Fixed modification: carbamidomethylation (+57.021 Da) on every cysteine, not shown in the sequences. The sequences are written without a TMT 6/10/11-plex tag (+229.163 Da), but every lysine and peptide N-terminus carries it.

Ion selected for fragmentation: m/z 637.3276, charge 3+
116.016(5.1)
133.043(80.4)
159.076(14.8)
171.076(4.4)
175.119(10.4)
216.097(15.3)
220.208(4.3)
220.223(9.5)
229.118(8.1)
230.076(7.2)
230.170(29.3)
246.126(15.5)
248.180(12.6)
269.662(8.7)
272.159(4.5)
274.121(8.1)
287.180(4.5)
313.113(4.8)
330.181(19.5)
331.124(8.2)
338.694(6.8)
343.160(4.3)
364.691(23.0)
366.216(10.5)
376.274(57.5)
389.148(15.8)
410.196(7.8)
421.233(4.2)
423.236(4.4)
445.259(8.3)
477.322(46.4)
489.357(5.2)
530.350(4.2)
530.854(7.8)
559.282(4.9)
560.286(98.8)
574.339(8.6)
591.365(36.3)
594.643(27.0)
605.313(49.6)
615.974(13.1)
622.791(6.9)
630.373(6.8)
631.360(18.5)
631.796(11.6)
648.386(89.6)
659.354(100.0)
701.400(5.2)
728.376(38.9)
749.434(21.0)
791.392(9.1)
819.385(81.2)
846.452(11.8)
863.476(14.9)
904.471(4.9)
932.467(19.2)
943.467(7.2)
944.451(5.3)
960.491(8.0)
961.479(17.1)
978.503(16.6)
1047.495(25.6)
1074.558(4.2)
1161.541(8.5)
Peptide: SGADVCIDNTGNTK (0.99)
Mass error: -0.4 ppm
Bond coverage: 11 of 13
Peak annotations: 376.274 [y1+] | 477.322 [y2+] | 591.365 [y3+] | 648.386 [y4+] | 749.434 [y5+] | 863.476 [y6+] | 978.503 [y7+] | 445.259 [b3+] | 560.286 [b4+] | 659.354 [b5+] | 819.385 [b6+] | 932.467 [b7+] | 1047.495 [b8+] | 1161.541 [b9+] | 574.339 [y3-NH3+] | 287.180 [y3-H2O++] | 630.373 [y4-H2O+] | 631.360 [y4-NH3+] | 366.216 [y5-H2O++] | 846.452 [y6-NH3+] | 423.236 [y6-H2O++] | 960.491 [y7-H2O+] | 961.479 [y7-NH3+] | 1074.558 [y8-NH3+] | 791.392 [a6+] | 904.471 [a7+] | 159.076 [TG internal] | 216.097 [NT internal] | 229.118 [ID internal] | 230.076 [DN internal] | 246.126 [CI-CO internal] | 274.121 [CI internal] | 313.113 [DNT-H2O internal] | 331.124 [DNT internal] | 343.160 [IDN internal] | 389.148 [CID internal] | 133.043 [immonium C(cam)] | 230.170 [intact tag]

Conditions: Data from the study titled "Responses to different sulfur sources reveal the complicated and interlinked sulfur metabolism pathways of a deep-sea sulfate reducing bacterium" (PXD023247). Source species: Oceanidesulfovibrio marinus. Conditions of this sample: run type: fraction series; strain: CS1; material: cells. The protease used was trypsin. Fragment spectra were generated by HCD and measured on Q Exactive Plus.